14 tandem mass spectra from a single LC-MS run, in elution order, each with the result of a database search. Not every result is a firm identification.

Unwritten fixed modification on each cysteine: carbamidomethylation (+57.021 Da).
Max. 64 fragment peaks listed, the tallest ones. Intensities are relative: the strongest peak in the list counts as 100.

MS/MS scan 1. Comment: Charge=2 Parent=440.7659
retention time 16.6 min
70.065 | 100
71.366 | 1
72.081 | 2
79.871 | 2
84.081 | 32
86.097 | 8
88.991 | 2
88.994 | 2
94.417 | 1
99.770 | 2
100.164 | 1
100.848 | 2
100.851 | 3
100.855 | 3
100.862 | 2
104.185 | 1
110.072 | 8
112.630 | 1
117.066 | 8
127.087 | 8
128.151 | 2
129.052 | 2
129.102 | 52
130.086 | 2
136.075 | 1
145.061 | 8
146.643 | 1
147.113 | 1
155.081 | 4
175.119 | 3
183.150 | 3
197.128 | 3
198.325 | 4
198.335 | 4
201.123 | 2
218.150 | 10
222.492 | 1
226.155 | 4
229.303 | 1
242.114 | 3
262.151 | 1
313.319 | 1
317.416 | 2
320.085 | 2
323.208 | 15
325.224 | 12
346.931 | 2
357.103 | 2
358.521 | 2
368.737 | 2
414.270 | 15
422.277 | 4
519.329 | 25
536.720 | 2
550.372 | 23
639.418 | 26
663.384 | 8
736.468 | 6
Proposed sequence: SGPPKPVKA
Chance of being right: 0.98
Share of listed intensity explained: 71%
Protein's organism: Schistosoma mansoni
Peak assignments: 218.150 is y2, 414.270 is y4, 639.418 is y6, 736.468 is y7, 368.737 is y7^2, 145.061 is b2, 242.114 is b3, 663.384 is b7, 201.123 is y2-NH3, 117.066 is a2, 127.087 is int(GP-CO), 155.081 is int(GP), 197.128 is int(PV), 226.155 is int(PK), 323.208 is int(PPK), 325.224 is int(KPV), 422.277 is int(PKPV), 519.329 is int(PPKPV), 550.372 is int(PKPVK), 70.065 is immonium P, 72.081 is immonium V, 84.081 is immonium K-NH3

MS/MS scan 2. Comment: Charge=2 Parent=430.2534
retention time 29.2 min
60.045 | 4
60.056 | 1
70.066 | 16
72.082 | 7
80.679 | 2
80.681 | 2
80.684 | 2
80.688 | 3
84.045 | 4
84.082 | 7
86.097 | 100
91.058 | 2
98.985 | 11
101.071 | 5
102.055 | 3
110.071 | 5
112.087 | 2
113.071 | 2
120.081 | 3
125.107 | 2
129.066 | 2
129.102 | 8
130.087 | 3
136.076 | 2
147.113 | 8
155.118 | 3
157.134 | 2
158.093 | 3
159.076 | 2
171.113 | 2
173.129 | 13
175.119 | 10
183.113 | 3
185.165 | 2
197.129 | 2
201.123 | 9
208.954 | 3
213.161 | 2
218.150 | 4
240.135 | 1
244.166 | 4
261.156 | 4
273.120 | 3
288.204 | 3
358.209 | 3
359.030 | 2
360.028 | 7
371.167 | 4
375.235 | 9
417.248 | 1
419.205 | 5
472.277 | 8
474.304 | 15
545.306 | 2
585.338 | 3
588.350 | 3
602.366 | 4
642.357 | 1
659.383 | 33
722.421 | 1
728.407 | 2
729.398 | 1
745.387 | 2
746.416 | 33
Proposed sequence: LSGQVSLR
Chance of being right: 0.99
Share of listed intensity explained: 64%
Peak assignments: 175.119 is y1, 288.204 is y2, 375.235 is y3, 474.304 is y4, 602.366 is y5, 659.383 is y6, 746.416 is y7, 201.123 is b2, 158.093 is y1-NH3, 358.209 is y3-NH3, 585.338 is y5-NH3, 642.357 is y6-NH3, 728.407 is y7-H2O, 183.113 is b2-H2O, 240.135 is b3-H2O, 173.129 is a2, 273.120 is int(SGQ), 60.045 is immonium S, 72.082 is immonium V, 84.045 is immonium Q-NH3, 86.097 is immonium L/I, 101.071 is immonium Q, 112.087 is immonium R-NH3

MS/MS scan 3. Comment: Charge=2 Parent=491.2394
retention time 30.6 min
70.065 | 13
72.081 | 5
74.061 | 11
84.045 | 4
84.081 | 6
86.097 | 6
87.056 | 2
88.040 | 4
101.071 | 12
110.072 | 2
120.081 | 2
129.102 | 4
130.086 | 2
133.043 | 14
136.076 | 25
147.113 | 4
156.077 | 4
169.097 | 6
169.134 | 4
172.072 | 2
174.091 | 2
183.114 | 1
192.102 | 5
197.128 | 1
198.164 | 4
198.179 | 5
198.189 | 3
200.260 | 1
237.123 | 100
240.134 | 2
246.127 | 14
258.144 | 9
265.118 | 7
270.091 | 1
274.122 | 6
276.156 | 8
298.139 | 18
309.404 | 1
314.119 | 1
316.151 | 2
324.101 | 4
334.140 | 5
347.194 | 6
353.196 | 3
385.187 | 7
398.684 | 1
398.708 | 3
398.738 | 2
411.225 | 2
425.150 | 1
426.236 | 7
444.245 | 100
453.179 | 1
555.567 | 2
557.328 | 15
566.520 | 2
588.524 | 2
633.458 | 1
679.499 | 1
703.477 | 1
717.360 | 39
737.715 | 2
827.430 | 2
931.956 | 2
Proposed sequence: TYCIPAEK
Chance of being right: 0.99
Share of listed intensity explained: 81%
Protein's organism: Schistosoma mansoni
Peak assignments: 147.113 is y1, 276.156 is y2, 347.194 is y3, 444.245 is y4, 557.328 is y5, 717.360 is y6, 265.118 is b2, 425.150 is b3, 129.102 is y1-H2O, 130.086 is y1-NH3, 258.144 is y2-H2O, 426.236 is y4-H2O, 74.061 is a1, 237.123 is a2, 169.097 is int(PA), 246.127 is int(CI-CO), 274.122 is int(CI), 298.139 is int(PAE), 324.101 is int(YC), 411.225 is int(IPAE), 70.065 is immonium P, 84.045 is immonium E-H2O, 84.081 is immonium K-NH3, 86.097 is immonium L/I, 133.043 is immonium C(cam), 136.076 is immonium Y

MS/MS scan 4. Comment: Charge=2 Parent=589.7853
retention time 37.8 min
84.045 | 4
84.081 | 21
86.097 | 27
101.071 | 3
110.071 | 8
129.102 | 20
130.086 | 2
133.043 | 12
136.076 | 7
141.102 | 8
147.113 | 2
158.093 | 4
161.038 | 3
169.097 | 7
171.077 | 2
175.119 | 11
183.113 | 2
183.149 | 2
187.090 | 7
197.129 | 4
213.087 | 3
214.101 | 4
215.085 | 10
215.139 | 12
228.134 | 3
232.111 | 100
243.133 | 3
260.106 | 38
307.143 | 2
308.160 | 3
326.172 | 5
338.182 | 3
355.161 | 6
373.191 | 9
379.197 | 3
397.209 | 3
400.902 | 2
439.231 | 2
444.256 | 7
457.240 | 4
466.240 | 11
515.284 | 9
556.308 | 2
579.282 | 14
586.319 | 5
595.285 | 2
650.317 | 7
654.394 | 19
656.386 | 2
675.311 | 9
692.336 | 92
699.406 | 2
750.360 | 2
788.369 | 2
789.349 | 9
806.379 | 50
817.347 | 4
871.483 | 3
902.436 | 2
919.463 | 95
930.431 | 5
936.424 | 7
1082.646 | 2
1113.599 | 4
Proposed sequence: CVLNPEQYR
Chance of being right: 0.99
Share of listed intensity explained: 68%
Peak assignments: 175.119 is y1, 338.182 is y2, 466.240 is y3, 595.285 is y4, 692.336 is y5, 806.379 is y6, 919.463 is y7, 260.106 is b2, 373.191 is b3, 158.093 is y1-NH3, 675.311 is y5-NH3, 788.369 is y6-H2O, 789.349 is y6-NH3, 902.436 is y7-NH3, 133.043 is a1, 232.111 is a2, 228.134 is int(LN), 355.161 is int(PEQ), 84.045 is immonium E-H2O, 86.097 is immonium L/I, 101.071 is immonium Q, 136.076 is immonium Y
Apparently also in the isolation window: DNKVVVPPDYGNTATKPIPATR, charge 4, m/z 589.07; its peaks: 444.256 is y4, 457.240 is b4, 556.308 is b5, 654.394 is y6

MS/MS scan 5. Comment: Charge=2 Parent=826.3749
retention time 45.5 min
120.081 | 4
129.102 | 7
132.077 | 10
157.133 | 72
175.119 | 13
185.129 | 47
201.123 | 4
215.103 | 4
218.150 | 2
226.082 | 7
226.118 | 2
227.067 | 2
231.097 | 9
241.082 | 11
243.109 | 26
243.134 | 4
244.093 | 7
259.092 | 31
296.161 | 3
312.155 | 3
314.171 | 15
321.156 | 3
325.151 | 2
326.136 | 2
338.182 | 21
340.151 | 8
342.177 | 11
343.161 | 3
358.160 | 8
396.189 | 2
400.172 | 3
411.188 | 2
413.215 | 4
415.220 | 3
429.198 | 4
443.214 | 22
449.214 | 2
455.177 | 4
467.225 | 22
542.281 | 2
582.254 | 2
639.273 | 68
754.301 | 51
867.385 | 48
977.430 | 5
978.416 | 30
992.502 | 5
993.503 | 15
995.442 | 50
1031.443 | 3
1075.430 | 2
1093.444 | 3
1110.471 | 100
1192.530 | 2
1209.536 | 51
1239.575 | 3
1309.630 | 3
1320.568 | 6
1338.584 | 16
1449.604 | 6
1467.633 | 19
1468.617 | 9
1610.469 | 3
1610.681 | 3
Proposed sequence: AIEEVDQLDGDEYR
Chance of being right: 0.99
Share of listed intensity explained: 84%
Protein's organism: Schistosoma mansoni
Peak assignments: 175.119 is y1, 338.182 is y2, 467.225 is y3, 582.254 is y4, 639.273 is y5, 754.301 is y6, 867.385 is y7, 995.442 is y8, 1110.471 is y9, 1209.536 is y10, 1338.584 is y11, 1467.633 is y12, 185.129 is b2, 314.171 is b3, 443.214 is b4, 542.281 is b5, 321.156 is y2-NH3, 449.214 is y3-H2O, 977.430 is y8-H2O, 978.416 is y8-NH3, 1093.444 is y9-NH3, 1320.568 is y11-H2O, 1449.604 is y12-H2O, 296.161 is b3-H2O, 157.133 is a2, 415.220 is a4, 215.103 is int(VD), 231.097 is int(EE-CO), 241.082 is int(EE-H2O), 243.134 is int(IE), 244.093 is int(DQ), 259.092 is int(EE), 340.151 is int(EEV-H2O), 343.161 is int(VDQ), 358.160 is int(EEV)

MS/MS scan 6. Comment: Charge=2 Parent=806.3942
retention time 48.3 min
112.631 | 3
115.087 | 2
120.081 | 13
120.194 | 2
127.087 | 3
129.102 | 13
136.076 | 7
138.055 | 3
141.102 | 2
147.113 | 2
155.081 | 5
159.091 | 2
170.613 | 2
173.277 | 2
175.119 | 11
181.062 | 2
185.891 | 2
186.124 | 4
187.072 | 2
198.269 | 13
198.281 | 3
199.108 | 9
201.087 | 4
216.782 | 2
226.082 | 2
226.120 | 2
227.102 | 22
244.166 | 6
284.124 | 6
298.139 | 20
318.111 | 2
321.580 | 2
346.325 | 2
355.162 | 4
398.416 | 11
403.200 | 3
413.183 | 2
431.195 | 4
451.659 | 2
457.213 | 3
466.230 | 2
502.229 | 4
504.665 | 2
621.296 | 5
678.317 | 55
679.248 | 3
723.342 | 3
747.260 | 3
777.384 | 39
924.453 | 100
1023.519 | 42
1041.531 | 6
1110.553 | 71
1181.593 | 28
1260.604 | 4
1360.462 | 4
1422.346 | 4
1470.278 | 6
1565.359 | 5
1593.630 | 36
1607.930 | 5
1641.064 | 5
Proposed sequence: FGPEASVFVGGSNSTR
Chance of being right: 0.99
Share of listed intensity explained: 70%
Protein's organism: Schistosoma mansoni
Peak assignments: 175.119 is y1, 621.296 is y6, 678.317 is y7, 777.384 is y8, 924.453 is y9, 1023.519 is y10, 1110.553 is y11, 1181.593 is y12, 431.195 is b4, 502.229 is b5, 413.183 is b4-H2O, 403.200 is a4, 127.087 is int(GP-CO), 155.081 is int(GP), 199.108 is int(PE-CO), 201.087 is int(EA), 227.102 is int(PE), 284.124 is int(GPE), 298.139 is int(PEA), 355.162 is int(GPEA), 120.081 is immonium F

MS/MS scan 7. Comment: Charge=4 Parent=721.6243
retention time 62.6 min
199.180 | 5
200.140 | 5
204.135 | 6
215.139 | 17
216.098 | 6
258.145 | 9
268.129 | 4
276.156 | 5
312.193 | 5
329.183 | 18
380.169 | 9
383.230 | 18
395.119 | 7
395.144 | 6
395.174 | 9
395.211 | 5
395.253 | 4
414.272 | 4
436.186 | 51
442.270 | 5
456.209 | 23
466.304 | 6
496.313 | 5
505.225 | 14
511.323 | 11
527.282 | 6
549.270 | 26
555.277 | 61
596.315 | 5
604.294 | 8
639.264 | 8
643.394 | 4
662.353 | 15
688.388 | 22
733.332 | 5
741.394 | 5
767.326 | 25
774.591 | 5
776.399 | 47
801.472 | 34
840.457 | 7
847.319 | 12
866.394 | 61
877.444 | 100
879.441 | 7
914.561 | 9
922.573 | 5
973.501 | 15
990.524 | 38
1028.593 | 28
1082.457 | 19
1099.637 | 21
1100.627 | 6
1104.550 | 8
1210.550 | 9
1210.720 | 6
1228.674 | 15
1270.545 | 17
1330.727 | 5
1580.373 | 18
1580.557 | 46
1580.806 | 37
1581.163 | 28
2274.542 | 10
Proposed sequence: GANHMQQVSTSEKPTIAIITNLLCEK
Chance of being right: 0.90
Share of listed intensity explained: 45%
Peak assignments: 276.156 is y2, 436.186 is y3, 549.270 is y4, 662.353 is y5, 776.399 is y6, 877.444 is y7, 990.524 is y8, 380.169 is b4, 639.264 is b6, 767.326 is b7, 866.394 is b8, 1270.545 is b12, 258.145 is y2-H2O, 973.501 is y8-NH3, 216.098 is int(TN), 312.193 is int(PTI), 329.183 is int(ITN), 383.230 is int(PTIA), 496.313 is int(PTIAI)
Apparently also in the isolation window: ITEANLLADELIK, charge 2, m/z 721.91; its peaks: 215.139 is b2, 688.388 is y6, 801.472 is y7, 914.561 is y8, 1028.593 is y9, 1099.637 is y10, 1228.674 is y11

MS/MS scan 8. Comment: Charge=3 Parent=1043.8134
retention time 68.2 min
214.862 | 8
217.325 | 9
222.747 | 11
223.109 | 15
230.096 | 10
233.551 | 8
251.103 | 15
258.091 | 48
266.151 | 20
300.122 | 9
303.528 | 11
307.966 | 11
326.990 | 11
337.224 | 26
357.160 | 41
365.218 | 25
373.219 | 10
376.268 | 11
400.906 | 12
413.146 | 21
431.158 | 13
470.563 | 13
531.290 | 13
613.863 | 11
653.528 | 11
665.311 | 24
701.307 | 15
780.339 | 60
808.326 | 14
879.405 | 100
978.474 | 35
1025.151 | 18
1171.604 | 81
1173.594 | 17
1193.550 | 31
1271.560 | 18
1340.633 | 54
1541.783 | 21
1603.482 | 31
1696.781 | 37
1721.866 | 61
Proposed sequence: SYISNTTDSTSLYPCVFNTVVDSSESQK
Chance of being right: 0.90
Share of listed intensity explained: 38%
Peak assignments: 665.311 is y6, 780.339 is y7, 879.405 is y8, 978.474 is y9, 1340.633 is y12, 1696.781 is y15, 251.103 is b2, 223.109 is a2, 357.160 is int(PCV)

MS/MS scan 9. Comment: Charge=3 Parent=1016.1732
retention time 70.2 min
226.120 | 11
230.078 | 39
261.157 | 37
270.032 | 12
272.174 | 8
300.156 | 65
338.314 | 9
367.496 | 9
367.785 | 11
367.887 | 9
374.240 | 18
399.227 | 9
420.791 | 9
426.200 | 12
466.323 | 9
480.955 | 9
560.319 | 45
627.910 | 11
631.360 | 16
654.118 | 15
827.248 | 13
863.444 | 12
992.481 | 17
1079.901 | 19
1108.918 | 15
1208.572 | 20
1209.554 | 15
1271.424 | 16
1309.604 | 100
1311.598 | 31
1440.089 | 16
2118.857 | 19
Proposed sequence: LGEIVDKIDLNNDGQITSEEMTAWINK
Chance of being right: 0.90
Share of listed intensity explained: 58%
Protein's organism: Schistosoma mansoni
Peak assignments: 261.157 is y2, 374.240 is y3, 560.319 is y4, 631.360 is y5, 863.444 is y7, 992.481 is y8, 1208.572 is y10, 1309.604 is y11, 300.156 is b3, 230.078 is int(ND), 399.227 is int(GEIV)

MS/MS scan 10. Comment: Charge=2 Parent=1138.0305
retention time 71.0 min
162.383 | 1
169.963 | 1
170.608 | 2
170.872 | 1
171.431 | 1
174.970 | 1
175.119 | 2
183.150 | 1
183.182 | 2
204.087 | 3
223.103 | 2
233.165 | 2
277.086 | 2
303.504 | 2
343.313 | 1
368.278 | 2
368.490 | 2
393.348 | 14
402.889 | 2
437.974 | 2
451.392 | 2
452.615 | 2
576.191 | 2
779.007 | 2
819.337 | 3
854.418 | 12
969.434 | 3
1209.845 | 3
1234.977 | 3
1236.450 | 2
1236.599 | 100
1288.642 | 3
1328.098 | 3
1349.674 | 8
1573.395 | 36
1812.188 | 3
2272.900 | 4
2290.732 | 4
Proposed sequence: FLSNGMM(+15.99)ELPGIDEQQFFR
Chance of being right: 0.50
Close rivals: FLSNGM(+15.99)MELPGIDEQQFFR [0.40]
The fragments leave the site open.
Peak assignments for the first candidate: 175.119 is y1, 854.418 is y6, 969.434 is y7, 1236.599 is y10, 1349.674 is y11, 233.165 is a2, 277.086 is int(M(+15.99)E)

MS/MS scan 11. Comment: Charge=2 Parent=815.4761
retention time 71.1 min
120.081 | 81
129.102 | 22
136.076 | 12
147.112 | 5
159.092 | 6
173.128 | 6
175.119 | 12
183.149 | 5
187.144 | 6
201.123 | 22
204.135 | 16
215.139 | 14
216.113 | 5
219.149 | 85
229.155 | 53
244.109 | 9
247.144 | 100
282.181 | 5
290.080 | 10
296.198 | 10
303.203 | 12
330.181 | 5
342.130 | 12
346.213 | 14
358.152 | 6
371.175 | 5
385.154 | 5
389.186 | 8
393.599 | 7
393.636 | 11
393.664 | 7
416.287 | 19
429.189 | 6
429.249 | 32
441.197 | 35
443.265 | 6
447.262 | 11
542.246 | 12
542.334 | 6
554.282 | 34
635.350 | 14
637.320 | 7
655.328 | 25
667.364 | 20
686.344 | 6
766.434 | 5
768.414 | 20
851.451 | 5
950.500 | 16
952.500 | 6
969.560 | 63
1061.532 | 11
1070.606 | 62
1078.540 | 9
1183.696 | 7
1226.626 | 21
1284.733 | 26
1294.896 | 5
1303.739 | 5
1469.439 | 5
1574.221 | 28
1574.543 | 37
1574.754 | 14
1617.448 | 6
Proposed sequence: FVVTITPDEVIIVGK
Chance of being right: 0.99
Share of listed intensity explained: 61%
Peak assignments: 147.112 is y1, 204.135 is y2, 303.203 is y3, 416.287 is y4, 969.560 is y9, 1070.606 is y10, 1183.696 is y11, 1284.733 is y12, 247.144 is b2, 346.213 is b3, 447.262 is b4, 129.102 is y1-H2O, 429.249 is b4-H2O, 542.334 is b5-H2O, 219.149 is a2, 173.128 is int(VT-CO), 187.144 is int(TI-CO), 201.123 is int(VT), 215.139 is int(TI), 342.130 is int(PDE), 441.197 is int(PDEV), 554.282 is int(PDEVI), 667.364 is int(PDEVII), 120.081 is immonium F

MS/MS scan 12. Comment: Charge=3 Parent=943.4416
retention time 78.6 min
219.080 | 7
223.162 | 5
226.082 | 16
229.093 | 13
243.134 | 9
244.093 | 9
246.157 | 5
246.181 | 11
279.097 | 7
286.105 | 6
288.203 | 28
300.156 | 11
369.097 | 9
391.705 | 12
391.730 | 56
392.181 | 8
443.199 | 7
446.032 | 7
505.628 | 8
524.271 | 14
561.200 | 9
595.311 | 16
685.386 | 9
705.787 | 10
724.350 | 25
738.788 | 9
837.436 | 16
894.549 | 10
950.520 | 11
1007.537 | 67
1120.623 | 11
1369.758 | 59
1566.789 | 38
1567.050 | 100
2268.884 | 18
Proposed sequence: SMGLDM(+15.99)NNGVIADMNELGIIEAYDVK
Chance of being right: 0.45
Close rivals: SMGLDMNNGVIADM(+15.99)NELGIIEAYDVK [0.40]
The fragments leave the site open.
Protein's organism: Schistosoma mansoni
Peak assignments for the first candidate: 246.181 is y2, 524.271 is y4, 595.311 is y5, 724.350 is y6, 837.436 is y7, 950.520 is y8, 1007.537 is y9, 1120.623 is y10, 219.080 is b2, 300.156 is int(IAD)

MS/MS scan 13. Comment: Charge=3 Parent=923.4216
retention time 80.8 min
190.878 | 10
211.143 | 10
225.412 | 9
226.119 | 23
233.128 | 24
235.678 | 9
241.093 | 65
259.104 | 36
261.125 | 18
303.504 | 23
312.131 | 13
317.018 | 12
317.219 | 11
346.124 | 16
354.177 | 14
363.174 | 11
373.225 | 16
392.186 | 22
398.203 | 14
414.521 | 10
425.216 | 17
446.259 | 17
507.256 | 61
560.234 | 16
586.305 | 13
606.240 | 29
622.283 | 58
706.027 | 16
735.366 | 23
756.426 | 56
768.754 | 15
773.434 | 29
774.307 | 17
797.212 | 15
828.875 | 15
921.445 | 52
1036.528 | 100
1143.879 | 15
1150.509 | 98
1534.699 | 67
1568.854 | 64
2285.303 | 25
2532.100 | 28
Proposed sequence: GNSIAPYTEDWPSTVDNWIDSSWK
Chance of being right: 0.90
Share of listed intensity explained: 48%
Peak assignments: 507.256 is y4, 622.283 is y5, 735.366 is y6, 921.445 is y7, 1150.509 is y9, 1534.699 is y13, 259.104 is b3, 241.093 is b3-H2O, 354.177 is b4-H2O, 425.216 is b5-H2O, 233.128 is int(PY-CO), 261.125 is int(PY), 346.124 is int(TED), 606.240 is int(PYTED)

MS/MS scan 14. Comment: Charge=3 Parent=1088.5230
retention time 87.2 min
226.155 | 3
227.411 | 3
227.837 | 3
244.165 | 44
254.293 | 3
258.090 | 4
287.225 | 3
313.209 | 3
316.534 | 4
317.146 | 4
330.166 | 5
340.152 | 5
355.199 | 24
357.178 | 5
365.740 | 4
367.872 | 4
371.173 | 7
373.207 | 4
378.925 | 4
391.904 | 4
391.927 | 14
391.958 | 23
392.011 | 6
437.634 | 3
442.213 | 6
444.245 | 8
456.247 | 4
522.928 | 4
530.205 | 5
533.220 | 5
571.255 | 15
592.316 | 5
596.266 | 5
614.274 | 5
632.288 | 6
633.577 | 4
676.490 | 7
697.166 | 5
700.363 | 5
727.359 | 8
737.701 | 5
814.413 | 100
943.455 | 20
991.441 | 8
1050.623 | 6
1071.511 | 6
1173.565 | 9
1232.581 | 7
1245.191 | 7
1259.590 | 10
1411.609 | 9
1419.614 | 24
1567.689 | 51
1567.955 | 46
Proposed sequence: TSQTDVLMDIQVLTDIACSTQEPCLAEPK
Chance of being right: 0.90
Share of listed intensity explained: 56%
Peak assignments: 244.165 is y2, 373.207 is y3, 444.245 is y4, 814.413 is y7, 943.455 is y8, 1071.511 is y9, 1259.590 is y11, 1419.614 is y12, 317.146 is b3, 533.220 is b5, 632.288 is b6, 991.441 is b9, 1232.581 is b11, 226.155 is y2-H2O, 355.199 is y3-H2O, 614.274 is b6-H2O, 727.359 is b7-H2O, 258.090 is int(PC), 330.166 is int(LTD), 357.178 is int(DIQ), 371.173 is int(PCL), 442.213 is int(PCLA), 456.247 is int(DIQV), 571.255 is int(PCLAE)

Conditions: Species: Schistosoma mansoni. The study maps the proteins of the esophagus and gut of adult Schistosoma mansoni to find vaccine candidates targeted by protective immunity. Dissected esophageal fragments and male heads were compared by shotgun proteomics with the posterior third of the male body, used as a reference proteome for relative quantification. Enzyme used for proteolysis: trypsin.